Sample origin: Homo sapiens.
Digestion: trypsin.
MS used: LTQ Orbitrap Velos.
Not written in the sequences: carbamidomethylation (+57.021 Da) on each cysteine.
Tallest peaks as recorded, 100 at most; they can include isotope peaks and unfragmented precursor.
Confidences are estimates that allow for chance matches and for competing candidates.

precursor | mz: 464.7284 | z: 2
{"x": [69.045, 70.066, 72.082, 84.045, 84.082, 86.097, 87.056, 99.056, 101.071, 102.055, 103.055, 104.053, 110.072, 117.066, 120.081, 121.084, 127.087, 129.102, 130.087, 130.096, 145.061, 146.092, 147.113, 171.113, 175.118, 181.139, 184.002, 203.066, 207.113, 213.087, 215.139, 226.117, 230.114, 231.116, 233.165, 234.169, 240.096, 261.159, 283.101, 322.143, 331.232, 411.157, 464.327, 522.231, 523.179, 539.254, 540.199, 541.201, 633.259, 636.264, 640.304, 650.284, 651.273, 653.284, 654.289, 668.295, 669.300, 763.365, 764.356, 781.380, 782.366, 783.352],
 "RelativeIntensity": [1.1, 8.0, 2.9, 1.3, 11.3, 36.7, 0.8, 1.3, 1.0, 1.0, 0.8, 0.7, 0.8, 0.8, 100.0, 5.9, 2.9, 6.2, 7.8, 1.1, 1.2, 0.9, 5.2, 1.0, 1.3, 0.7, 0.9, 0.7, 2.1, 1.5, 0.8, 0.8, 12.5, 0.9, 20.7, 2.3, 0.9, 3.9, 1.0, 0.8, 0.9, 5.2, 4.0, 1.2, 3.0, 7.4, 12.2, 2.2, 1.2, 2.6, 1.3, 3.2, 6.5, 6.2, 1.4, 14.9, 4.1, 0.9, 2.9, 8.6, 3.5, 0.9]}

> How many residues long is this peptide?
Residues: 7.

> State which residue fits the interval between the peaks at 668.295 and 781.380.
Spacing 113.085 -> leucine or isoleucine (L/I), residue mass 113.084.

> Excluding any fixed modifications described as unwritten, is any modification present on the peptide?
Yes, modified as follows: a heavy SILAC label on R7.

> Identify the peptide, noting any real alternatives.
FLENEDR(+6.02)
Confidence: high, 90%

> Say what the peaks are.
y1 +R(+6.02) 181.139 | y4 +NED 539.254 | y5 +E 668.295 | y6 +L 781.380 | b2 +FL 261.159 | y4-NH3 522.231 | y5-H2O 650.284 | y5-NH3 651.273 | y6-H2O 763.365 | y6-NH3 764.356 | a2 233.165 | immonium E-H2O 84.045 | immonium L/I 86.097 | immonium N 87.056 | immonium E 102.055 | immonium F 120.081 | immonium F iso1 121.084 | a2 iso1 234.169 | y5 iso1 669.300

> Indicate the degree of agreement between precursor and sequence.
m/z (calc) = 464.7269; error = +3.1 ppm.

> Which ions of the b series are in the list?
b2.

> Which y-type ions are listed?
y1, y4, y5 and y6.